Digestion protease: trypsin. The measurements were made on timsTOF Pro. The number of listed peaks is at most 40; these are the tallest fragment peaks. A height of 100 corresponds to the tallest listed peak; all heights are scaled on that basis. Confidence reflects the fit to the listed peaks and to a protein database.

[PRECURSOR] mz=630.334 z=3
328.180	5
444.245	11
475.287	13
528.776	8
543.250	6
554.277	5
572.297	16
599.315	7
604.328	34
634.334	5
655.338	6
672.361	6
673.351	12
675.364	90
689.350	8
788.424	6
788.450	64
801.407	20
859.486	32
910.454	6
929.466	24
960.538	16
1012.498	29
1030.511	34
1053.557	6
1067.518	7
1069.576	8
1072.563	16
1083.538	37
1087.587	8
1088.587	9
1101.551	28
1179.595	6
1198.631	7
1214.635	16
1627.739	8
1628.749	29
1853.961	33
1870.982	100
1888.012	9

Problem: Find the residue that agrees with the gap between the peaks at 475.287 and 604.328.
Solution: Difference 129.041, in line with glutamate (E) (residue mass 129.043).

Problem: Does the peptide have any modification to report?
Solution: No, there is none to report.

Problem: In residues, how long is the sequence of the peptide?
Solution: Peptide length = 17 residues.

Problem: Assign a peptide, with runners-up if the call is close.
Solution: KSDLQTQQTALAELQSK
Certainty: 0.99

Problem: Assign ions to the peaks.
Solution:
- y6, 675.364
- y7, 788.450
- b10-H2O, 1083.538
- y5, 604.328
- b9, 1030.511
- y8, 859.486
- b9-H2O, 1012.498
- b10, 1101.551
- b8, 929.466
- b7, 801.407
- y9, 960.538
- b5, 572.297
- b11, 1214.635
- y4, 475.287
- b6, 673.351
- b4, 444.245
- y10, 1088.587
- y11-H2O, 1198.631
- b11-NH3++, 599.315
- b6-H2O, 655.338
- b12-H2O++, 634.334

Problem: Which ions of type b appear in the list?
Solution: b4, b5, b6, b7, b8, b9, b10 and b11.

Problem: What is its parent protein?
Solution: Uncharacterized protein (Amuc_1229, B2URG9), residues 95 to 111.

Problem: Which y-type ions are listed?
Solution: y4, y5, y6, y7, y8, y9 and y10.